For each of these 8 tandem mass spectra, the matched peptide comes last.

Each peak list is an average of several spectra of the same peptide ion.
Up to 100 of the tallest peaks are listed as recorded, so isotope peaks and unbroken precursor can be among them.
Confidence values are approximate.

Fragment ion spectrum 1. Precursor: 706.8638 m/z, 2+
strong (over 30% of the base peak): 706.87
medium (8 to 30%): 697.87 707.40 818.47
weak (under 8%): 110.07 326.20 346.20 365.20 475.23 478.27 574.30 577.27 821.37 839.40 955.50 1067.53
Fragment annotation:
110.07 imm(H)
326.20 b3-18
346.20 y3
475.23 y4
478.27 y8^2
574.30 y5
577.27 b5-18
697.87 precursor-18^2
818.47 y7
821.37 b7-18
839.40 b7
955.50 y8
1067.53 b9
Best hit: ETLNHLMVEQAK (90%)
Modifications: none

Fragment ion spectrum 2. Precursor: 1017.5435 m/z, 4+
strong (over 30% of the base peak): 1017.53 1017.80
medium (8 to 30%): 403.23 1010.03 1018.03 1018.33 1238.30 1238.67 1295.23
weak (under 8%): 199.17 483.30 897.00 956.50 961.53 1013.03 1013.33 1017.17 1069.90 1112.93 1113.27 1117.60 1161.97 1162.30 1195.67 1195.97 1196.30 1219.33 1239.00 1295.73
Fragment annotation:
199.17 a2
403.23 y3
483.30 b5
897.00 y16^2
1010.03 y18^2
1013.03 precursor-18^4
1112.93 y29^3
1117.60 y20^2
1161.97 y30^3
1195.97 y31^3
1219.33 y32^3
1238.67 y22^2
1295.23 y23^2
Best hit: LLQGATFEEVYNIILESKPEPQVELVVSRPIGDMPR (90%)
Modifications: none

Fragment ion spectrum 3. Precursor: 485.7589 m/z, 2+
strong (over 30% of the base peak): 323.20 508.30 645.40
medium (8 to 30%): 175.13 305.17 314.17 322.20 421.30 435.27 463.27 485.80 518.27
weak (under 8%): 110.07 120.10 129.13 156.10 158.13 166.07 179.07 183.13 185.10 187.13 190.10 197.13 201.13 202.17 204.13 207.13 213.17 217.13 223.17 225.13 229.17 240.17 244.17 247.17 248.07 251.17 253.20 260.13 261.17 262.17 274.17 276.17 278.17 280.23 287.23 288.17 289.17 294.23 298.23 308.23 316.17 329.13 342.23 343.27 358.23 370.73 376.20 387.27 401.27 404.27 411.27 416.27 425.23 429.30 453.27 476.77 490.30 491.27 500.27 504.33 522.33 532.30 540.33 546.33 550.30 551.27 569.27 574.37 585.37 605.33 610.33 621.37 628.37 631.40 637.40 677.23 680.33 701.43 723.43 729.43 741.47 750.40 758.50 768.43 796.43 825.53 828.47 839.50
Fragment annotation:
110.07 imm(H)
175.13 y1
305.17 y2-17
314.17 y5-18^2
322.20 y2
323.20 y5^2
421.30 y3
435.27 a4
463.27 b4
476.77 precursor-18^2
490.30 y4-18
508.30 y4
522.33 a5
532.30 b5-18
550.30 b5
551.27 b5 isotope
628.37 y5-17
631.40 b6-18
645.40 y5
758.50 y6
Best hit: Q[Gln->pyro-Glu]TIHSVFR (99%)
Modifications: cyclisation to pyroglutamate on Q1

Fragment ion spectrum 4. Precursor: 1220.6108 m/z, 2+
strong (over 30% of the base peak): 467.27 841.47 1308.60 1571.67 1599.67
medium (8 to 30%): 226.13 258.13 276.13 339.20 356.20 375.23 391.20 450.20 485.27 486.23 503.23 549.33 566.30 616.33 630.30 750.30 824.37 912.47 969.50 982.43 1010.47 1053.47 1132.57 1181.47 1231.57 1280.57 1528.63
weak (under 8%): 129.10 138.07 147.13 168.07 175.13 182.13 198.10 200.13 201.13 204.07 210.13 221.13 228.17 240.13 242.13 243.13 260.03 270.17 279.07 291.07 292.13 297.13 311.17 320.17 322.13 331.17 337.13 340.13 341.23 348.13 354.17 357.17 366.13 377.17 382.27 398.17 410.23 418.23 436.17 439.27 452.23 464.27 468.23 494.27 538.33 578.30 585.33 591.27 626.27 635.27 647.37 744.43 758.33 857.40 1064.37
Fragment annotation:
129.10 y1-18
147.13 y1
258.13 y2-18
276.13 y2
375.23 y3
485.27 y4-18
486.23 y4-17
503.23 y4
616.33 y5
635.27 b5
744.43 y6
750.30 b6
824.37 y7-17
841.47 y7
912.47 y8
969.50 y9
982.43 a8
1010.47 b8
1053.47 a9
1064.37 b9-17
1132.57 y10
1231.57 y11
1280.57 a11
1308.60 b11
1528.63 b13
1599.67 b14
Best hit: EAYDRDFLAQVYGAPQLQVEK (99%)
Modifications: none

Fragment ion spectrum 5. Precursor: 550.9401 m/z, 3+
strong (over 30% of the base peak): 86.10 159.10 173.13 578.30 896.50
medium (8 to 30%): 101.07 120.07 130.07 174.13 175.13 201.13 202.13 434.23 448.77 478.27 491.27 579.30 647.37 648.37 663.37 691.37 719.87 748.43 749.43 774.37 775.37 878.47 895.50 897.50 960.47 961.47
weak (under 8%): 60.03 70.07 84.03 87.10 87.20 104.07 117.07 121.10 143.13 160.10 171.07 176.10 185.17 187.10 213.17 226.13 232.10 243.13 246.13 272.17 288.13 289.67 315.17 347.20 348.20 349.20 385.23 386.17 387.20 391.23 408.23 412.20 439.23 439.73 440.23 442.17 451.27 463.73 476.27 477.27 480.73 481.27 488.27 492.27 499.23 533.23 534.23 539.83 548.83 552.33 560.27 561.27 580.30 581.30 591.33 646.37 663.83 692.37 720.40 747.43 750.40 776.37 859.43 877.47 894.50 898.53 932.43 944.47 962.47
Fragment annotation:
70.07 imm(P)
86.10 imm(L/I)
120.07 imm(F)
159.10 imm(W)
175.13 y1
246.13 y2
347.20 y3
434.23 y4
439.23 y8^2
491.27 y5
492.27 y5 isotope
533.23 b5
578.30 y6
579.30 y6 isotope
646.37 b6
691.37 y7
692.37 y7 isotope
774.37 b7
775.37 b7 isotope
877.47 y8
960.47 b8
961.47 b8 isotope
Best hit: FPGAC[Carbamidomethyl]LQWLSGSTAR (99%)
Modifications: carbamidomethylation on C5

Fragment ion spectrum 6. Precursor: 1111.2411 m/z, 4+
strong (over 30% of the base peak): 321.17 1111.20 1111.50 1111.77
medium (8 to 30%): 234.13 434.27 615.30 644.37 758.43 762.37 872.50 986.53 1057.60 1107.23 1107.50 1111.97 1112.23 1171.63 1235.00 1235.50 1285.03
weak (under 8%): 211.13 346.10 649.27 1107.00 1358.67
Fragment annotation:
211.13 b2
234.13 y2
321.17 y3
434.27 y4
615.30 b6
644.37 y6
758.43 y7
762.37 b7
872.50 y8
986.53 y9
1057.60 y10
1107.00 precursor-18^4
1171.63 y11
1235.00 b22^2
1285.03 b23^2
1358.67 b12-17
Best hit: LPMSDAFPDNWTDGSHYDNTGFVSEEATGENANNNPLLSSK (90%)
Modifications: none

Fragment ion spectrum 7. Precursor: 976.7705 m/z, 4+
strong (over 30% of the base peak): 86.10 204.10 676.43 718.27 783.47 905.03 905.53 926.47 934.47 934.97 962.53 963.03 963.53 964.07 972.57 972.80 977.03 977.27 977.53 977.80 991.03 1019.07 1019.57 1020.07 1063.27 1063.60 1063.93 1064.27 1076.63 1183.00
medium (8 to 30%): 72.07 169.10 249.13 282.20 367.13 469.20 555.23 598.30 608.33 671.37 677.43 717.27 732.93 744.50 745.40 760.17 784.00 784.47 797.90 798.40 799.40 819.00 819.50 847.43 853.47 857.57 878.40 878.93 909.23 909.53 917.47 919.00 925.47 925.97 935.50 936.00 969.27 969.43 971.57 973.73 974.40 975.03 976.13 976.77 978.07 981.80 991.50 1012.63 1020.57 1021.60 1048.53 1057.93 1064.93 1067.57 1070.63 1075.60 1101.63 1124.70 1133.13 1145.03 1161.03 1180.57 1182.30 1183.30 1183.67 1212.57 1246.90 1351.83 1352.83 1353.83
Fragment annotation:
72.07 imm(V)
86.10 imm(L/I)
204.10 a3
608.33 y6
676.43 y13^2
717.27 b8
732.93 y14^2
783.47 y15^2
819.00 y16^2
905.03 y18^2
934.97 b18^2
962.53 y19^2
971.57 y9
972.57 precursor-18^4
991.03 b19^2
1019.57 y20^2
1048.53 b20^2
1063.60 y30^3
1067.57 b11
1070.63 y10
1075.60 y21^2
1133.13 y22^2
1180.57 b12
1183.67 y11
1351.83 y13
Best hit: SSGQGNADPRPLPLSYNLLDGDATLPAIVLLHGLFGSK (99%)
Modifications: none

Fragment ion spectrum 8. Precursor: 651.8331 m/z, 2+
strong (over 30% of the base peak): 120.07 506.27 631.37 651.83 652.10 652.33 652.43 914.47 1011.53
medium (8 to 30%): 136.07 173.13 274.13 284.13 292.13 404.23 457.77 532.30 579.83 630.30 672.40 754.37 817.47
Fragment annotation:
120.07 imm(F)
274.13 b3-18
292.13 b3
404.23 y3
457.77 y7^2
506.27 y8^2
532.30 y4
579.83 y9^2
631.37 y5
672.40 b6
754.37 b7-17
817.47 y6
914.47 y7
1011.53 y8
Best hit: GSFPPWVQQTR (99%)
Modifications: none

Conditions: The sample was taken from Rattus norvegicus. Ions fragmented via CID. Low-resolution MS/MS; allow 0.5 m/z on fragment masses.